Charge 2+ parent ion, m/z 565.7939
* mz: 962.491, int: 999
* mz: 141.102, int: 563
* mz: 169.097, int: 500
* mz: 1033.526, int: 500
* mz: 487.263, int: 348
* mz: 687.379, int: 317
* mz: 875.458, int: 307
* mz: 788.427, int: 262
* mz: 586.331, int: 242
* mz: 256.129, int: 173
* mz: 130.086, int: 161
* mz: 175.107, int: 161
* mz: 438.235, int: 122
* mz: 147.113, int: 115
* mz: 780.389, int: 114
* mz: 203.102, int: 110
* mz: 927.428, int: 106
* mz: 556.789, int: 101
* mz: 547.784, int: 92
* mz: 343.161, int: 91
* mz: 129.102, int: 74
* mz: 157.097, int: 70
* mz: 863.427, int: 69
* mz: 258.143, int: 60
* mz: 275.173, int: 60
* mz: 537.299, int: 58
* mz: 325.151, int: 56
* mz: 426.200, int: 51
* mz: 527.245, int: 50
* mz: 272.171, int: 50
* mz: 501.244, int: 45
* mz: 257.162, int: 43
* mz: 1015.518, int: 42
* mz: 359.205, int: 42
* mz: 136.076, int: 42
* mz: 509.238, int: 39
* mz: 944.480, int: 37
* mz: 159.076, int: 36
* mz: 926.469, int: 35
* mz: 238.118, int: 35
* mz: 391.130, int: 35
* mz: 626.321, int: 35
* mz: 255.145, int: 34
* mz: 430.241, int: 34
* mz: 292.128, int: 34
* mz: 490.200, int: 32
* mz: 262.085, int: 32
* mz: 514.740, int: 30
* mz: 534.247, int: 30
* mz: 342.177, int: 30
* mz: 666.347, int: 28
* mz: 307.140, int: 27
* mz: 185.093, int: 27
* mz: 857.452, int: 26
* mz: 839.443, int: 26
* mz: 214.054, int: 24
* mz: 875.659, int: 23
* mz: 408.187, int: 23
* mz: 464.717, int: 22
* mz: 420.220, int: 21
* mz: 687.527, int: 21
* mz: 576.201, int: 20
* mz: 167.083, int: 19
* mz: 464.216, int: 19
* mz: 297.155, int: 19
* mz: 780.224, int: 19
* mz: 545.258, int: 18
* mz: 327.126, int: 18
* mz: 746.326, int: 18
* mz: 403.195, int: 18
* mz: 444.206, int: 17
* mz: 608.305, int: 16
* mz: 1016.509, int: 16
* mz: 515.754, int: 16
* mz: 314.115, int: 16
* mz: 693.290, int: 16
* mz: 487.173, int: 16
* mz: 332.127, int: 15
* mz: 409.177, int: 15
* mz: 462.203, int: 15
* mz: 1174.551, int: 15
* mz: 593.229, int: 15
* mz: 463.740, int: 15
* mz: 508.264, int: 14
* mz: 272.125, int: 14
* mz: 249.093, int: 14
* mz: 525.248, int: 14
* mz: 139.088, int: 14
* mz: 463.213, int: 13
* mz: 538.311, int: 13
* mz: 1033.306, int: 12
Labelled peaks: {"272.171": "y2", "359.205": "y3", "430.241": "y4", "487.263": "y5", "586.331": "y6", "687.379": "y7", "788.427": "y8", "875.458": "y9", "438.235": "y9^2", "962.491": "y10", "1033.526": "y11", "169.097": "b2", "256.129": "b3", "343.161": "b4", "444.206": "b5", "545.258": "b6", "255.145": "y2-NH3", "342.177": "y3-NH3", "857.452": "y9-H2O", "944.480": "y10-H2O", "1015.518": "y11-H2O", "1016.509": "y11-NH3", "508.264": "y11-H2O^2", "238.118": "b3-H2O", "325.151": "b4-H2O", "426.200": "b5-H2O", "527.245": "b6-H2O", "626.321": "b7-H2O", "141.102": "a2", "556.789": "prec-H2O^2", "129.102": "internal-VG-CO", "157.097": "internal-VG", "159.076": "internal-AS", "167.083": "internal-SP-H2O", "175.107": "internal-TT-CO", "185.093": "internal-SP", "203.102": "internal-TT", "258.143": "internal-TVG"}
Proposed peptide: PASSTTVGASPR (0.99)
PTMs: none
Molecular formula: C46H79N15O18
Monoisotopic mass: 1129.5728 Da
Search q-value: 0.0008
Neutral mass: 1129.573 Da

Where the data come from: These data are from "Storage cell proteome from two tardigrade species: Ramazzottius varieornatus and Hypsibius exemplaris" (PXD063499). The study covers Ramazzottius varieornatus and Hypsibius exemplaris. Recorded for this sample: material: storage cells; treatment: starved 48 h. Enzyme: trypsin. The fragmentation method was HCD, and the measurements were made on Orbitrap Exploris 480.